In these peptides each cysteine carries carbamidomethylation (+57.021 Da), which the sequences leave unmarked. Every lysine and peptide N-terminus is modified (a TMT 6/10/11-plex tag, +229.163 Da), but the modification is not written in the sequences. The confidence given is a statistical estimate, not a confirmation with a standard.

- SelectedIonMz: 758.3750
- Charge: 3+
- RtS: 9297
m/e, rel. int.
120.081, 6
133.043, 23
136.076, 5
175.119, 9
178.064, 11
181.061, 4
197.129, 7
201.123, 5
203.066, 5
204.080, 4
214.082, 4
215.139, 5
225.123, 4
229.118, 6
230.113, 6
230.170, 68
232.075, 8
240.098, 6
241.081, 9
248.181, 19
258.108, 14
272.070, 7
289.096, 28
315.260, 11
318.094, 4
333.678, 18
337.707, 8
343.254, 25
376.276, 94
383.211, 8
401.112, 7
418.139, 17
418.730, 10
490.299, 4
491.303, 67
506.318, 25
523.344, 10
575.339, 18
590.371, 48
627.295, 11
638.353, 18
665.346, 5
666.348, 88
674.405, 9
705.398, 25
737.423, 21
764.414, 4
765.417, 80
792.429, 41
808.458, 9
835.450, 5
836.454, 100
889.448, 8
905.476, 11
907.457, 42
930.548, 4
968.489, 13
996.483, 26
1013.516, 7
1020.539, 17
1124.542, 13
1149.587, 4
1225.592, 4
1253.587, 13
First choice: IYCVACQELDSDVDK (confidence 99%)
Molecular formula: C91[13C]8H159N21[15N]2O33S2
Theoretical neutral mass: 2272.1121 Da
Precursor error: -3.9 ppm
Matched intensity: 82%
Bonds covered: 14 of 14
Protein: Protein ZNRD2 (ZNRD2, O60232)
Species: Homo sapiens
Precursor neutral mass: 2272.103 Da
Residues whose order the peaks leave open: none
Fragment assignments:
* 376.276 = y_1
* 491.303 = y_2
* 590.371 = y_3
* 705.398 = y_4
* 792.429 = y_5
* 907.457 = y_6
* 1020.539 = y_7
* 1149.587 = y_8
* 343.254 = b_1
* 506.318 = b_2
* 666.348 = b_3
* 765.417 = b_4
* 836.454 = b_5
* 996.483 = b_6
* 1124.542 = b_7
* 1253.587 = b_8
* 889.448 = y_6-H2O
* 315.260 = a_1
* 638.353 = a_3
* 737.423 = a_4
* 808.458 = a_5
* 968.489 = a_6
* 1225.592 = a_8
* 201.123 = internal-LD-CO
* 203.066 = internal-DS
* 204.080 = internal-AC-CO
* 229.118 = internal-LD
* 230.113 = internal-QE-CO
* 232.075 = internal-AC
* 240.098 = internal-QE-H2O
* 258.108 = internal-QE
* 289.096 = internal-CQ
* 318.094 = internal-DSD
* 418.139 = internal-CQE
* 133.043 = imm. C(cam)
* 136.076 = imm. Y
* 230.170 = cleaved tag

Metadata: In terms of species, the sample is from Homo sapiens. The sample: material: lung tissue; clinical group: never-smoker lung adenocarcinoma without EGFR or ALK alteration; extract: tryptic peptides, high-pH reversed-phase fraction, global proteome; fraction: 10. Peptides were generated by digestion with trypsin. The instrument was Q Exactive, and the fragmentation method was HCD.